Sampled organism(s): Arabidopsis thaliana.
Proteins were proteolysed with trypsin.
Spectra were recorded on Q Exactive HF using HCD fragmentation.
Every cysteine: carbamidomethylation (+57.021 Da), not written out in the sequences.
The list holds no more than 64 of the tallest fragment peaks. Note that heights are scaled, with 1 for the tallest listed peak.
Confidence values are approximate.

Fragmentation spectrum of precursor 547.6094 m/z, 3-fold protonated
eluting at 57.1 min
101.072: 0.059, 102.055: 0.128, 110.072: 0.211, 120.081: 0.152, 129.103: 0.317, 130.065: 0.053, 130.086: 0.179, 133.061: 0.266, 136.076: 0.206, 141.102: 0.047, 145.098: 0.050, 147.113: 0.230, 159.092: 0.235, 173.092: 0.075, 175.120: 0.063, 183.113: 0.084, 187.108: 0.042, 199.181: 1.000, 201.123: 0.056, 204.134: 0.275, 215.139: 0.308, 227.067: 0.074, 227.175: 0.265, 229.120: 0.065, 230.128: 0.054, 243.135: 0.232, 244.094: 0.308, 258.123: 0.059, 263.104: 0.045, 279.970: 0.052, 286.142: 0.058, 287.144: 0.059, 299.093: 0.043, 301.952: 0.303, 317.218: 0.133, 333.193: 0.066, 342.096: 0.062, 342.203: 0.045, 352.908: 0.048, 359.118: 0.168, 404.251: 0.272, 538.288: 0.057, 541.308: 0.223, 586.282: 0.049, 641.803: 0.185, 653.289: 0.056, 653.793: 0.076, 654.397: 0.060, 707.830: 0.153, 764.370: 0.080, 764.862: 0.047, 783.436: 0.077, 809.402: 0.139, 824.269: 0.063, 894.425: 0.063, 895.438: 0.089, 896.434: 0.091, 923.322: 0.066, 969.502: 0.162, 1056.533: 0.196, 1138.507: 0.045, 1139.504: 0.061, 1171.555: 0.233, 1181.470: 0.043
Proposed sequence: ILDQDSGEELHSLGK
Probability: 0.99
Mods: none; Theoretical neutral mass: 1639.8053 Da; Precursor mass error: +0.6 ppm; Share of listed intensity explained: 67%
Labelled peaks:
immonium Q: 101.07
immonium E: 102.06
immonium H: 110.07
y1-H2O+: 129.10
y1-NH3+: 130.09
y1+: 147.11
internal SL-H2O: 183.11
y2-NH3+: 187.11
a2+: 199.18
internal SL: 201.12
y2+: 204.13
internal EL-CO: 215.14
b2+: 227.18
internal LD: 229.12
internal EL: 243.14
internal DQ: 244.09
y3+: 317.22
b3+: 342.20
internal DQD: 359.12
y4+: 404.25
y5+: 541.31
y11++: 586.28
y12-NH3++: 641.80
b12-H2O++: 653.79
y6+: 654.40
y13++: 707.83
y14++: 764.37
y7+: 783.44
y9+: 969.50
y10+: 1056.53
y11+: 1171.56